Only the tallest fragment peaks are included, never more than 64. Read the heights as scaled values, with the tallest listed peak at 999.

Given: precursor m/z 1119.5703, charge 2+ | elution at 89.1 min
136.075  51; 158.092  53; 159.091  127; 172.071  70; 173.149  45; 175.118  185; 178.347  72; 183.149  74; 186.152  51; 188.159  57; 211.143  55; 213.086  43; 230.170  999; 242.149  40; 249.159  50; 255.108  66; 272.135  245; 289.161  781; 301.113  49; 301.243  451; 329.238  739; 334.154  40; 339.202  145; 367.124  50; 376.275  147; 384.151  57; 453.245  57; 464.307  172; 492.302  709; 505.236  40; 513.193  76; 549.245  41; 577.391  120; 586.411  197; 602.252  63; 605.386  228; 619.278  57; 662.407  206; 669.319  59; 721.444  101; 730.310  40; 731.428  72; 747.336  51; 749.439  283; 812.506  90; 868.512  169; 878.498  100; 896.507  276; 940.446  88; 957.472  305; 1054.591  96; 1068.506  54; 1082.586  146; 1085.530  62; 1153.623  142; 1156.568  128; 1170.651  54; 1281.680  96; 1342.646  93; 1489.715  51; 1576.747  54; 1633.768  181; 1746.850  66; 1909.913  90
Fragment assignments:
y1 175.118
y2 289.161
y4 505.236
y5 619.278
y6 747.336
y8 957.472
y9 1085.530
y10 1156.568
y11 1342.646
y12 1489.715
y13 1576.747
y14 1633.768
y15 1746.850
y16 1909.913
b1 329.238
b2 492.302
b3 605.386
b4 662.407
b5 749.439
b6 896.507
b7 1082.586
b8 1153.623
b9 1281.680
y1-NH3 158.092
y2-NH3 272.135
y5-NH3 602.252
y6-NH3 730.310
y8-NH3 940.446
y9-NH3 1068.506
b5-H2O 731.428
b6-H2O 878.498
a1 301.243
a2 464.307
a3 577.391
a5 721.444
a6 868.512
a7 1054.591
int PL-CO 183.149
int PL 211.143
int LQ 242.149
int FW 334.154
int QPL 339.202
int PLQN 453.245
int PLQNTD 669.319
imm Y 136.075
imm W 159.091
whole tag 230.170
Candidates, best first:
1) [TMT6plex]-VYIGSFWAQPLQNTDNR	90%
Modified residues: a TMT 6/10/11-plex tag on the N-terminus; Calculated mass: 2237.1432 Da; Mass error: -7.7 ppm; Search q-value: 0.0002; Observed mass: 2237.126 Da; Residues whose order the peaks leave open: P10-L11, T14-D15

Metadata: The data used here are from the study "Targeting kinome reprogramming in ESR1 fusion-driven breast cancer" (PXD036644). The study covers Homo sapiens and Mus musculus. The sample: material: patient-derived xenograft tumor; clinical group: ER-positive breast cancer; fraction: 05. The digest was prepared with trypsin. Measured on LTQ Orbitrap (HCD).